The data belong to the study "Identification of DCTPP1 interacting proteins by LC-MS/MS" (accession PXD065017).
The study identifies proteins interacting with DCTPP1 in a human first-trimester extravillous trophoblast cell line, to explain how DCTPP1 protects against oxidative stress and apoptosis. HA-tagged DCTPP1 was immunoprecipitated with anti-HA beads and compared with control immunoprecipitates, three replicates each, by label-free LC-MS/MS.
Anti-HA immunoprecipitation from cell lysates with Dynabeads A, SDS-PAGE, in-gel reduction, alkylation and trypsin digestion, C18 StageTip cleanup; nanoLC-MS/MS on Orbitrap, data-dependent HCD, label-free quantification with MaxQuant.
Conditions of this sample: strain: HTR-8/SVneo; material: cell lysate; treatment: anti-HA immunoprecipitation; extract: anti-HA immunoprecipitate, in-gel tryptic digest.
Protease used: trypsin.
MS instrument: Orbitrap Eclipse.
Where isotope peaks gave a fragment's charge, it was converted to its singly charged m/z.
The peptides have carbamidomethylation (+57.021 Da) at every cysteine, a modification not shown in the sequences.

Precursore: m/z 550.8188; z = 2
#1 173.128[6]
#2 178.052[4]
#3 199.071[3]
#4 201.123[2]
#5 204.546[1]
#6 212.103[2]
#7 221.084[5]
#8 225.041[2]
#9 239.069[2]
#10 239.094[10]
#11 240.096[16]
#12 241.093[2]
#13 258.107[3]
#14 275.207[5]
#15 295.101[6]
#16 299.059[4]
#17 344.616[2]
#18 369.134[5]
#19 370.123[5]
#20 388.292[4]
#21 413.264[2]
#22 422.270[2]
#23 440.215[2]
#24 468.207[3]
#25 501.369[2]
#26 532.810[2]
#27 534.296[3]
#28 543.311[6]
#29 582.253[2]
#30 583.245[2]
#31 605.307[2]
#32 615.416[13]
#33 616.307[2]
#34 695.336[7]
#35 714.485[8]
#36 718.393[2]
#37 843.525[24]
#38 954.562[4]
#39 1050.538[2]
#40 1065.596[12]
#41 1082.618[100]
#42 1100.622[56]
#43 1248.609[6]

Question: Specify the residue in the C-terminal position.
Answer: Residue: lysine (K).

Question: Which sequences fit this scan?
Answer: EQEVNILKK - confident, 99%

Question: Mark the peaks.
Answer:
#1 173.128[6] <?>
#2 178.052[4] <?>
#3 199.071[3] <?>
#4 201.123[2] <?>
#5 204.546[1] <?>
#6 212.103[2] <?>
#7 221.084[5] <?>
#8 225.041[2] <?>
#9 239.069[2] <?>
#10 239.094[10] <?>
#11 240.096[16] <b2-18>
#12 241.093[2] <?>
#13 258.107[3] <b2>
#14 275.207[5] <y2>
#15 295.101[6] <?>
#16 299.059[4] <?>
#17 344.616[2] <?>
#18 369.134[5] <b3-18>
#19 370.123[5] <b3-17>
#20 388.292[4] <y3>
#21 413.264[2] <y7-18(2+)>
#22 422.270[2] <y7(2+)>
#23 440.215[2] <?>
#24 468.207[3] <b4-18>
#25 501.369[2] <y4>
#26 532.810[2] <?>
#27 534.296[3] <?>
#28 543.311[6] <?>
#29 582.253[2] <b5-18>
#30 583.245[2] <?>
#31 605.307[2] <?>
#32 615.416[13] <y5>
#33 616.307[2] <?>
#34 695.336[7] <b6-18>
#35 714.485[8] <y6>
#36 718.393[2] <?>
#37 843.525[24] <y7>
#38 954.562[4] <y8-17>
#39 1050.538[2] <?>
#40 1065.596[12] <?>
#41 1082.618[100] <?>
#42 1100.622[56] <precursor>
#43 1248.609[6] <?>

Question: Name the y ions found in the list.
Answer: y2, y3, y4, y5, y6 and y7.

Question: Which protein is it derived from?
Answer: Myosin-9 (MYH9, P35579), residues 1166 to 1174.

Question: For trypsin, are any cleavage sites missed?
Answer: No cut occurred after K8, so the count is 1.